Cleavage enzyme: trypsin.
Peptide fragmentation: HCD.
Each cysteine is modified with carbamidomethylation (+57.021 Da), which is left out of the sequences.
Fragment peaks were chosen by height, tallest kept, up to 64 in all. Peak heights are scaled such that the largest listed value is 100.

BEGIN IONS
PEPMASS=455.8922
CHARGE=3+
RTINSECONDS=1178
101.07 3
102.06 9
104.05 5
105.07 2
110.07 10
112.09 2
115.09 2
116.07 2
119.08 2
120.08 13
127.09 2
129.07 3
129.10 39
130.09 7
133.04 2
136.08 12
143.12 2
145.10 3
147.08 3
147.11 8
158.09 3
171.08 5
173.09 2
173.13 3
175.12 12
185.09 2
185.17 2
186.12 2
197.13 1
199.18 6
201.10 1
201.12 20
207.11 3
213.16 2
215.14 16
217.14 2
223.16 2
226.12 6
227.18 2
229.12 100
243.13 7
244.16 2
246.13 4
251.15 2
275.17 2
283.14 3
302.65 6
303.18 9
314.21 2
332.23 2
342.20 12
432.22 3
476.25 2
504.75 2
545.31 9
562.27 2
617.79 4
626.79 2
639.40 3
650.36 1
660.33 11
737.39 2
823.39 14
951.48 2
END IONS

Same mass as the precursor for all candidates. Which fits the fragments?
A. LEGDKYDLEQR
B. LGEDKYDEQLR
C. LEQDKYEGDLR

A: LEGDKYDLEQR. Matching b and y ions: 11 for A, 7 for B and 4 for C.

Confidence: high, 99%
Fragment annotation:
* 175.12 = y(1)
* 303.18 = y(2)
* 432.22 = y(3)
* 545.31 = y(4)
* 660.33 = y(5)
* 823.39 = y(6)
* 951.48 = y(7)
* 476.25 = y(7) 2+
* 562.27 = y(9) 2+
* 626.79 = y(10) 2+
* 243.13 = b(2)
* 158.09 = y(1)-NH3
* 617.79 = y(10)-H2O 2+
* 215.14 = a(2)
* 101.07 = imm(Q)
* 102.06 = imm(E)
* 112.09 = imm(R-NH3)
* 136.08 = imm(Y)